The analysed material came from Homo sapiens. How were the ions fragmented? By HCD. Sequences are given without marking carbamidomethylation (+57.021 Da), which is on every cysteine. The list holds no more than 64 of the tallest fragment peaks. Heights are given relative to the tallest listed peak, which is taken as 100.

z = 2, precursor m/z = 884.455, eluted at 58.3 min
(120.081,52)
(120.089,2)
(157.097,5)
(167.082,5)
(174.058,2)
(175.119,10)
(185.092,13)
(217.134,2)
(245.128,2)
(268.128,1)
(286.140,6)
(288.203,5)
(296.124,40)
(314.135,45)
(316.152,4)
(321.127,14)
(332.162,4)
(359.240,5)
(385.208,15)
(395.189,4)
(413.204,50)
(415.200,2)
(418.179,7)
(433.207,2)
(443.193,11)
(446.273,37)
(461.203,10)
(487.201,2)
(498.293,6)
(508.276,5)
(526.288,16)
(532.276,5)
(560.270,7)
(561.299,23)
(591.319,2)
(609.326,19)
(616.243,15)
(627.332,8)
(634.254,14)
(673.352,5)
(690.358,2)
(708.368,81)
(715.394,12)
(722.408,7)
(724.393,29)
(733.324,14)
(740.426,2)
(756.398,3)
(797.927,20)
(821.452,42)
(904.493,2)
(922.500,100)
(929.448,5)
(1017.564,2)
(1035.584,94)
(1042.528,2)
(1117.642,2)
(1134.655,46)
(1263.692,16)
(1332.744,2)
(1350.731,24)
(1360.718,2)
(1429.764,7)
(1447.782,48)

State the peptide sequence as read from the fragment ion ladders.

Neutral precursor mass: 1766.895 Da, from m/z 884.455 at charge 2+.

y series read C-terminus first; origin at water plus a proton (19.018):
y1 175.119: +156.101 = R
y2 288.203: +113.084 = L/I
y3 359.240: +71.037 = A
y4 446.273: +87.033 = S
y5 561.299: +115.026 = D
y6 708.368: +147.069 = F
y7 821.452: +113.084 = L/I
y8 922.500: +101.048 = T
y9 1035.584: +113.084 = L/I
y10 1134.655: +99.071 = V
y11 1263.692: +129.037 = E
y12 1350.731: +87.039 = S
y13 1447.782: +97.051 = P
MH+ exceeds the last y ion by 320.12, corresponding to a gap, left open

Here is the b series, read from the N-terminus and starting from a proton (1.007):
b1 174.058: +173.051 = M with the terminal +42.01
b2 321.127: +147.069 = F
b3 418.179: +97.052 = P
b5 634.254: +216.075 = a gap, perhaps D + T, or E + S
b6 733.324: +99.070 = V

[Acetyl]-MFPSEVLTIFDSALR matches; calculated mass 1766.891 Da. Telling L from I takes more than these masses.

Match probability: 0.99
Fragment annotation: 120.081 imm(F); 157.097 int. PS-CO; 167.082 int. PS-H2O; 174.058 b1; 175.119 y1; 185.092 int. PS; 217.134 int. FP-CO; 245.128 int. FP; 288.203 y2; 296.124 int. PSE-H2O; 314.135 int. PSE; 316.152 int. SEV; 321.127 b2; 332.162 int. FPS; 359.240 y3; 413.204 int. PSEV; 418.179 b3; 446.273 y4; 461.203 int. FPSE; 487.201 b4-H2O; 526.288 int. PSEVL; 561.299 y5; 616.243 b5-H2O; 627.332 int. PSEVLT; 634.254 b5; 690.358 y6-H2O; 708.368 y6; 715.394 y13-H2O++; 724.393 y13++; 733.324 b6; 797.927 y14++; 821.452 y7; 904.493 y8-H2O; 922.500 y8; 929.448 b8-H2O; 1017.564 y9-H2O; 1035.584 y9; 1042.528 b9-H2O; 1134.655 y10; 1263.692 y11; 1350.731 y12; 1429.764 y13-H2O; 1447.782 y13